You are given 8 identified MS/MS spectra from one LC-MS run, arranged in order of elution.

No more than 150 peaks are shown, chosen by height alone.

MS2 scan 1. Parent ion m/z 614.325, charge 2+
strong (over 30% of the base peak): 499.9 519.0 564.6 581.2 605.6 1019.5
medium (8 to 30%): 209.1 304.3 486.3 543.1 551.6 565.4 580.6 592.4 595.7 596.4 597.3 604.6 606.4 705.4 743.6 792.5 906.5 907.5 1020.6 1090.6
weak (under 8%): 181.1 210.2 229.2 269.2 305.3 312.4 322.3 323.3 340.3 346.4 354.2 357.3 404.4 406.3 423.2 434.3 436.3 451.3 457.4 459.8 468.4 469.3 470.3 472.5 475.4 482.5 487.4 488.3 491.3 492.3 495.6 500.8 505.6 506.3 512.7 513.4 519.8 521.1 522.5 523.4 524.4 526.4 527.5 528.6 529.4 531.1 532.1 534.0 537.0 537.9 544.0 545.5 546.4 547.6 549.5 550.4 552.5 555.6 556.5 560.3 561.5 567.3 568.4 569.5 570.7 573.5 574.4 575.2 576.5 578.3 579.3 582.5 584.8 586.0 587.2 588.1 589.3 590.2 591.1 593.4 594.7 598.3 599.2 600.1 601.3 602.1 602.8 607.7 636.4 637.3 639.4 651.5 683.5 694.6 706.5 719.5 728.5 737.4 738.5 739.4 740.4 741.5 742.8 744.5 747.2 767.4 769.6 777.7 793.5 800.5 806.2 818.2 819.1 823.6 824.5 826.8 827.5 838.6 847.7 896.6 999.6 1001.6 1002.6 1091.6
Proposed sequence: HALNSLTSSAAR (prob. 0.99)
Elemental formula: C50H86N18O18
Fragment matches: b_2 at 209.1; b_3-H2O at 304.3; b_3 at 322.3; b_4 at 436.3; y_5 at 491.3; b_5-NH3 at 506.3; y_6-H2O at 574.4; y_6 at 592.4; y_6 isotope at 593.4; prec-H2O++ at 605.6; b_6 at 636.4; y_7 at 705.4; y_7 isotope at 706.5; b_7-H2O at 719.5; b_7 at 737.4; y_8 at 792.5; y_8 isotope at 793.5; y_9 at 906.5; y_9 isotope at 907.5; y_10 at 1019.5; y_10 isotope at 1020.6; y_11 at 1090.6; y_11 isotope at 1091.6

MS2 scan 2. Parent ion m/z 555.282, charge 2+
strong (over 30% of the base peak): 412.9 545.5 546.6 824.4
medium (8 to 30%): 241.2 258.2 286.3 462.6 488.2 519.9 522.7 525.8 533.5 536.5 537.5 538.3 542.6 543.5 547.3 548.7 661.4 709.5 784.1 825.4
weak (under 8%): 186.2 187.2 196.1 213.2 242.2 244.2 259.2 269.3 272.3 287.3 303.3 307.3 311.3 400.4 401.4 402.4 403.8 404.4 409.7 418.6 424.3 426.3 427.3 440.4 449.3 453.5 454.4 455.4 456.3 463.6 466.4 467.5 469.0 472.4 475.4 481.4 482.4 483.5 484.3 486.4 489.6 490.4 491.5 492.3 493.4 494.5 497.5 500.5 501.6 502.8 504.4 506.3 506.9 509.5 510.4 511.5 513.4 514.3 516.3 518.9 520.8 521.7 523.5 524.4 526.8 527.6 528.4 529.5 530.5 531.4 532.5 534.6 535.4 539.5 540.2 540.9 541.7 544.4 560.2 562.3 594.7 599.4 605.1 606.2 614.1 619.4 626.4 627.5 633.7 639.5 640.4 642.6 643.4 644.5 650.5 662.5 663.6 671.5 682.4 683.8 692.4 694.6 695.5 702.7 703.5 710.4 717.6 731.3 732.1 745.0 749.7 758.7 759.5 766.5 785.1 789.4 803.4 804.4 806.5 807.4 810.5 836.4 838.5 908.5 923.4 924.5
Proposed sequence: WVYTC[Carbamidomethyl]KPR (prob. 0.99)
Elemental formula: C51H76N14O12S
Fragment matches: a_2 at 258.2; y_2 at 272.3; b_2 at 286.3; y_3 at 400.4; y_6++ at 412.9; b_3 at 449.3; y_7++ at 462.6; prec-H2O++ at 546.6; y_5 at 661.4; y_5 isotope at 662.5; y_6 at 824.4; y_6 isotope at 825.4; b_6 at 838.5

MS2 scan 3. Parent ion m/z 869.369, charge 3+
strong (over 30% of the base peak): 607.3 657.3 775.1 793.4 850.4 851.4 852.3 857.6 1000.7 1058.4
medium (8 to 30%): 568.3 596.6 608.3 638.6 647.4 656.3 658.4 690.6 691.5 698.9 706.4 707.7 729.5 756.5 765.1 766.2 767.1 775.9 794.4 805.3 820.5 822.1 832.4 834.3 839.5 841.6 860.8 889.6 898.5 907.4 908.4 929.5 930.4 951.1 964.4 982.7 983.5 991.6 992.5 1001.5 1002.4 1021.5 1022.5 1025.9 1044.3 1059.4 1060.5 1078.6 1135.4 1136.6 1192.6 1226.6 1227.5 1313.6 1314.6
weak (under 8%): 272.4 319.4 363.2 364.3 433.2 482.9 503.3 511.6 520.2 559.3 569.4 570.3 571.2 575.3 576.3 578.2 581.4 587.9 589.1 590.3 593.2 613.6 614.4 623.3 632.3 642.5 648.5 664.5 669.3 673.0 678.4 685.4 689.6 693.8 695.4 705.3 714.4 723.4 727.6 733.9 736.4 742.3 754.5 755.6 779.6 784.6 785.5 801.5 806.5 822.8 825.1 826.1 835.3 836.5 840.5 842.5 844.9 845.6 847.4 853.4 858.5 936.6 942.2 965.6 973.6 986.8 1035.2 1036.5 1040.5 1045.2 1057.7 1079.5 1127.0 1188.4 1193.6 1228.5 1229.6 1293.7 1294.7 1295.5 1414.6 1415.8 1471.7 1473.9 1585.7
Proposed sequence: YSDRYDEEPASTGGGGGGGSVSSNSGR (prob. 0.99)
Elemental formula: C103H156N34O46
Fragment matches: y_4 at 433.2; y_5-NH3 at 503.3; y_5 at 520.2; y_14++ at 568.3; y_6-NH3 at 590.3; y_6 at 607.3; y_6 isotope at 608.3; y_16++ at 647.4; b_11++ or a_5 at 657.3; b_5 at 685.4; y_7 at 706.4; b_13++ at 736.4; b_14++ at 765.1; y_19++ at 775.1; y_8 at 793.4; y_8 isotope at 794.4; b_16++ at 822.1; y_9-H2O at 832.4; y_20++ at 839.5; b_17-H2O++ at 841.6; y_9 at 850.4; b_19-H2O++ at 898.5; y_10 at 907.4; y_10 isotope at 908.4; b_7 at 929.5; b_20++ at 951.1; y_11 at 964.4; y_11 isotope at 965.6; b_21-H2O++ at 991.6; b_21++ at 1000.7; y_12 at 1021.5; b_8 at 1058.4; b_8 isotope at 1059.4; b_23-H2O++ or y_13 at 1078.6; y_14 or b_24-H2O++ at 1135.4; y_15 at 1192.6; y_15 isotope at 1193.6; b_10 at 1226.6; b_10 isotope at 1227.5; y_16 at 1293.7; y_16 isotope at 1294.7; b_11-H2O at 1295.5; b_11 at 1313.6; b_11 isotope at 1314.6; b_12 at 1414.6; b_12 isotope at 1415.8; b_13 at 1471.7; b_15 at 1585.7

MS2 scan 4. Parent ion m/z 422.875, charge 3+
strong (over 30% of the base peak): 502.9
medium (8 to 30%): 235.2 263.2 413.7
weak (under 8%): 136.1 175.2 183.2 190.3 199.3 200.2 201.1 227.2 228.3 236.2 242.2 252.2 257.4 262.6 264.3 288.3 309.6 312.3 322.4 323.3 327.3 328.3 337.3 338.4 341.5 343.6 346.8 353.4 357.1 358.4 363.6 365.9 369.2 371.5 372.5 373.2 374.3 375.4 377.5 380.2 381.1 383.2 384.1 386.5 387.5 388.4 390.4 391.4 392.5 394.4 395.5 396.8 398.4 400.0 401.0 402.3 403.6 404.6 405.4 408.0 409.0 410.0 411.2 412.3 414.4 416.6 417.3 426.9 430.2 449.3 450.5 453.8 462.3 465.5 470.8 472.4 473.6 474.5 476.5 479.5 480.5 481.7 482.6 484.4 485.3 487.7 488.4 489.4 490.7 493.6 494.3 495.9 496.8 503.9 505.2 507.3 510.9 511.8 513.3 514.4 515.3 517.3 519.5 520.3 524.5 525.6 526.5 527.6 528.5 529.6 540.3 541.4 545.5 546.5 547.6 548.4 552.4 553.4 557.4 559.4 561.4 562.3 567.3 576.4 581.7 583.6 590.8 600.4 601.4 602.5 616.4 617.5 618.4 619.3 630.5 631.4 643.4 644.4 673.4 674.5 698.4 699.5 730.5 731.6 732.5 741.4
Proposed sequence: YVGEYETHLR (prob. 0.90)
Elemental formula: C57H83N15O18
Fragment matches: a_2 at 235.2; b_2 at 263.2; y_6++ at 410.0; y_8++ at 502.9; y_9++ at 552.4

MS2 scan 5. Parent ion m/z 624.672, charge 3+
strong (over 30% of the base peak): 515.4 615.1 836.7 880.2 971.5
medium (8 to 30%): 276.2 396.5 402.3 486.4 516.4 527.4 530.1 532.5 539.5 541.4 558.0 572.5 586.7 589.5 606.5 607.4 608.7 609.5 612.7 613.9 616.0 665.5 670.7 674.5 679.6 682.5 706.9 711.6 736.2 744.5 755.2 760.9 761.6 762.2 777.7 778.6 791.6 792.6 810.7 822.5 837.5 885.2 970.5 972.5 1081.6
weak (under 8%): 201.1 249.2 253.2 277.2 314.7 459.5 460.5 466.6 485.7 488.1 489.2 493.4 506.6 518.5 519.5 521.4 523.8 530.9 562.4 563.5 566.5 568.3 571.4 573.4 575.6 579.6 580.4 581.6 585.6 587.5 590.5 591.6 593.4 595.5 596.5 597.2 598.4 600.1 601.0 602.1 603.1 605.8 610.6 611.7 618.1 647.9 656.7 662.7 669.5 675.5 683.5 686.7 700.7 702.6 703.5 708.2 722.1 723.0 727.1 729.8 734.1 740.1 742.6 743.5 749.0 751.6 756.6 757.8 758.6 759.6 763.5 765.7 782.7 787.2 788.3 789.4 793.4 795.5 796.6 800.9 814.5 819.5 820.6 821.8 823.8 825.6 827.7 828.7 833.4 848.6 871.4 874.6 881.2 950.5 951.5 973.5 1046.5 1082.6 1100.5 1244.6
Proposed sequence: ISYSPHEPGIYILNLR (prob. 0.99)
Elemental formula: C87H134N22O24
Fragment matches: b_2 at 201.1; y_6++ at 396.5; y_3 at 402.3; y_4 at 515.4; y_4 isotope at 516.4; y_9++ at 530.1; b_10-H2O++ at 532.5; b_10++ at 541.4; b_11-H2O++ at 613.9; b_12++ at 679.6; y_12++ at 711.6; b_13++ at 736.2; y_13++ at 755.2; y_6 at 791.6; y_6 isotope at 792.6; b_7 at 814.5; y_14++ at 836.7; y_15++ at 880.2; b_10 at 1081.6; b_10 isotope at 1082.6; b_11 at 1244.6

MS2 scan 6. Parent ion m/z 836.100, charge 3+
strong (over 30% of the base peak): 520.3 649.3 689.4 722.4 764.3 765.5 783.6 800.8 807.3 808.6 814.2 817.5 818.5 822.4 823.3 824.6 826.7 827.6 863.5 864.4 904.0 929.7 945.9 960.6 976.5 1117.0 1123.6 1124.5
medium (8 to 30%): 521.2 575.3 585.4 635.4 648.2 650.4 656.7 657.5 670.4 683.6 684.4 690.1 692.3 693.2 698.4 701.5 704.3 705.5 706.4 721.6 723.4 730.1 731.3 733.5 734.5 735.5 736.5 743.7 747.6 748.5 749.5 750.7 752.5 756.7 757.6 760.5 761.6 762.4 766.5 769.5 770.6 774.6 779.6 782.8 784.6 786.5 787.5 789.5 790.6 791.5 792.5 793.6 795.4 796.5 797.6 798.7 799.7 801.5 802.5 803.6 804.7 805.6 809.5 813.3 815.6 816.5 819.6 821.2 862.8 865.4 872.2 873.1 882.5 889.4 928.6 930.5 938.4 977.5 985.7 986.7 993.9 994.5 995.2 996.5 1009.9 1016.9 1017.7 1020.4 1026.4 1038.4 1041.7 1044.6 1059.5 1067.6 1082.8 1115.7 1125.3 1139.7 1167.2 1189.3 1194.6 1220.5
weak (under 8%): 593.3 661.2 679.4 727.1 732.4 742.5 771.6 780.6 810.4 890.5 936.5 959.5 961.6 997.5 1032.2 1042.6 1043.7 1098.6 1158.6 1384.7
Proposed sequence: IDLDKPTVNTNTAFIVDEPFTR (prob. 0.99)
Elemental formula: C112H176N28O37
Fragment matches: y_4 at 520.3; y_4 isotope at 521.2; b_5 at 585.4; y_5 at 649.3; y_5 isotope at 650.4; b_13++ at 692.3; y_19+++ at 722.4; y_6 at 764.3; b_15++ at 822.4; y_7 at 863.5; y_7 isotope at 864.4; b_16++ at 872.2; b_8 at 882.5; b_17++ at 929.7; y_8-NH3 at 959.5; y_8 at 976.5; y_8 isotope at 977.5; b_9 at 996.5; b_9 isotope at 997.5; y_9 at 1123.6; y_20++ at 1139.7; y_10 at 1194.6

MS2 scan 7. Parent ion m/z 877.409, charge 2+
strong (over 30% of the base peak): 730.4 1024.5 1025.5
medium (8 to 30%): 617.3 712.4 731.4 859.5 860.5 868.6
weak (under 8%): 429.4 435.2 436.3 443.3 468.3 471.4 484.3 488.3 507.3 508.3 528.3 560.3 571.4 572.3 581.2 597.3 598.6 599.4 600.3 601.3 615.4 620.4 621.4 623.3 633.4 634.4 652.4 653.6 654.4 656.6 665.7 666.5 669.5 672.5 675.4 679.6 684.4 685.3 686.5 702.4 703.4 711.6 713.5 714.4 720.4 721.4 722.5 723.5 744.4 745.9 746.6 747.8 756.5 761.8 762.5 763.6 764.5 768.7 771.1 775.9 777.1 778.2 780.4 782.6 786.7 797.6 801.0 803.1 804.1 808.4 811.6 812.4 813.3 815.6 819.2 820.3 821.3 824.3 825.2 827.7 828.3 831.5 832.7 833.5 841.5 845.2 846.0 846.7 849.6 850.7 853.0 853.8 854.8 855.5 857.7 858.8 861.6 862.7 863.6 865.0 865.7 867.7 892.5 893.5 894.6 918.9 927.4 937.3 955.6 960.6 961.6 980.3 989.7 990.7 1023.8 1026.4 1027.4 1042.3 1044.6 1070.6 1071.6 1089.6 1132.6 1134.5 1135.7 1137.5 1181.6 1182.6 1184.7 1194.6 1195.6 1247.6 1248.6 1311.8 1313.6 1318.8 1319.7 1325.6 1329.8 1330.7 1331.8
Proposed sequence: ALEDMGIPC[Carbamidomethyl]FLGGM[Oxidation]AR (prob. 0.99)
Elemental formula: C74H120N20O23S3
Fragment matches: y_5 at 507.3; y_5 isotope at 508.3; b_6 at 617.3; y_6 at 620.4; a_7 at 702.4; b_7-H2O at 712.4; b_7-H2O isotope at 713.5; b_7 at 730.4; b_7 isotope at 731.4; prec-H2O++ at 868.6; y_9 at 1024.5; y_9 isotope at 1025.5; b_10 at 1134.5; b_10 isotope at 1135.7; y_10 at 1137.5; y_11 at 1194.6; y_11 isotope at 1195.6; b_11 at 1247.6; b_11 isotope at 1248.6

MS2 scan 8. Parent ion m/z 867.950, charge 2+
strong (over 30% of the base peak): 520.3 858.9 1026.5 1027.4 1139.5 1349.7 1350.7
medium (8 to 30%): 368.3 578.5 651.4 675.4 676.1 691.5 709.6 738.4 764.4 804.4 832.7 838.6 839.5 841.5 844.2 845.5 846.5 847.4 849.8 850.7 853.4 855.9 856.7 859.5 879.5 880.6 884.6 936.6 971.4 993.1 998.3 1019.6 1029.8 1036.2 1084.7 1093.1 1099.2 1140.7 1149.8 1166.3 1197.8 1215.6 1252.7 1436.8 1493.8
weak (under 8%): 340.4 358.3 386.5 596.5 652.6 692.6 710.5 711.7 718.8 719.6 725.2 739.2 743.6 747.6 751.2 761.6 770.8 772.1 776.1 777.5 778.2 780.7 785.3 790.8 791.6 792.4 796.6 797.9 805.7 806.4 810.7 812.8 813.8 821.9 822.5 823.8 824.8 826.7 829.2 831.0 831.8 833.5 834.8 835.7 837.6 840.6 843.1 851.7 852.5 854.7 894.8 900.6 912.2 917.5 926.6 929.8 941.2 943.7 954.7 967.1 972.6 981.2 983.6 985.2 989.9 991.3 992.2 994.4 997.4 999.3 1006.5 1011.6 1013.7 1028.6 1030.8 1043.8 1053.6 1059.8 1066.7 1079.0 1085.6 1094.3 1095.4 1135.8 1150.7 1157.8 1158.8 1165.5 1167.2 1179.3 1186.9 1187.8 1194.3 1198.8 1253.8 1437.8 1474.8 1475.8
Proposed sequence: AGIGSPLLFDLMC[Carbamidomethyl]VNK (prob. 0.99)
Elemental formula: C77H127N19O22S2
Fragment matches: a_5 at 358.3; b_5-H2O at 368.3; y_4 at 520.3; b_7-H2O at 578.5; b_7 at 596.5; y_5 at 651.4; y_11++ at 675.4; b_8-H2O at 691.5; b_8-H2O isotope at 692.6; b_8 at 709.6; b_8 isotope at 710.5; y_6 at 764.4; y_15++ at 832.7; b_9-H2O at 838.6; b_9-H2O isotope at 839.5; prec-H2O++ at 858.9; y_7 at 879.5; y_7 isotope at 880.6; b_10 at 971.4; b_10 isotope at 972.6; y_8 at 1026.5; y_8 isotope at 1027.4; b_11-H2O at 1066.7; b_11 at 1084.7; b_11 isotope at 1085.6; y_9 at 1139.5; y_9 isotope at 1140.7; b_12-H2O at 1197.8; b_12-H2O isotope at 1198.8; b_12 at 1215.6; y_10 at 1252.7; y_10 isotope at 1253.8; y_11 at 1349.7; y_11 isotope at 1350.7; y_12 at 1436.8; y_12 isotope at 1437.8; b_14 at 1474.8; y_13 at 1493.8

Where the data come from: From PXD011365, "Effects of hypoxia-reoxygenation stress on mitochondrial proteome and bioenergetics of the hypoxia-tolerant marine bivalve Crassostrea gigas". The material is from Magallana gigas. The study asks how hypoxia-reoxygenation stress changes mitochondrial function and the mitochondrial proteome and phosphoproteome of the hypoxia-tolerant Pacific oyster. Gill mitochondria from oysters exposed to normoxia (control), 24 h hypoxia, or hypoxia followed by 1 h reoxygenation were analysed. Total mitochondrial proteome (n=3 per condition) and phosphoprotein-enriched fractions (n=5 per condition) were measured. Experimental condition: material: gill mitochondria; extract: phosphoprotein-enriched mitochondrial proteins. Protein digestion was performed with trypsin. The peptide ions were fragmented by CID. Fragments were measured at unit resolution, so match them within 0.5 m/z.